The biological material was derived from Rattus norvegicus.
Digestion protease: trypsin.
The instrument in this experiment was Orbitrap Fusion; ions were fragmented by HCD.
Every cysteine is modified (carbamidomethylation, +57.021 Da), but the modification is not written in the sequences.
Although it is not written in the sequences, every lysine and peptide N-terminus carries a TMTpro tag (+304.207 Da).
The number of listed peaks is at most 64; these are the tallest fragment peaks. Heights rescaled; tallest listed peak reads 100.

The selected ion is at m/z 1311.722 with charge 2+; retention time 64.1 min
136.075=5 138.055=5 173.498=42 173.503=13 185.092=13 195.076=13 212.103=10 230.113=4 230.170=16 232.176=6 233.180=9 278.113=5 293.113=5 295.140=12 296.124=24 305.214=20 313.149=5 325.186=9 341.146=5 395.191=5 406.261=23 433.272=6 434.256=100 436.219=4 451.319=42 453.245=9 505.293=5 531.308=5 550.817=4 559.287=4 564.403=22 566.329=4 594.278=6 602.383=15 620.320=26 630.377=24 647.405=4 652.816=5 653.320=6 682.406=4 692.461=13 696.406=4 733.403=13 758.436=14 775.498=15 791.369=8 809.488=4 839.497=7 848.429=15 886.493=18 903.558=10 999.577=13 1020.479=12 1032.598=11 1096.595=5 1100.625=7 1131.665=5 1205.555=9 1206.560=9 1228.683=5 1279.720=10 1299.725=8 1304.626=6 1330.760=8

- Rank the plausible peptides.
  EPVQQLTQAQVEQM(ox)QLK
Certainty: high, 99%

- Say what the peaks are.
  int(TQ-H2O): 212.10
int(TQ): 230.11
tag ion: 305.21
int(PVQ): 325.19
a1: 406.26
b1: 434.26
y1: 451.32
int(PVQQ): 453.25
b2: 531.31
y2: 564.40
int(PVQQL): 566.33
a3: 602.38
b3: 630.38
y3: 692.46
b4: 758.44
y4-CH4SO: 775.50
y4: 839.50
b5: 886.49
y5-CH4SO: 903.56
b6: 999.58
y6-CH4SO: 1032.60
y6: 1096.60
b7: 1100.63
y7-CH4SO: 1131.67
b8: 1228.68
precursor-CH4SO 2+: 1279.72
b9: 1299.73
y9-CH4SO: 1330.76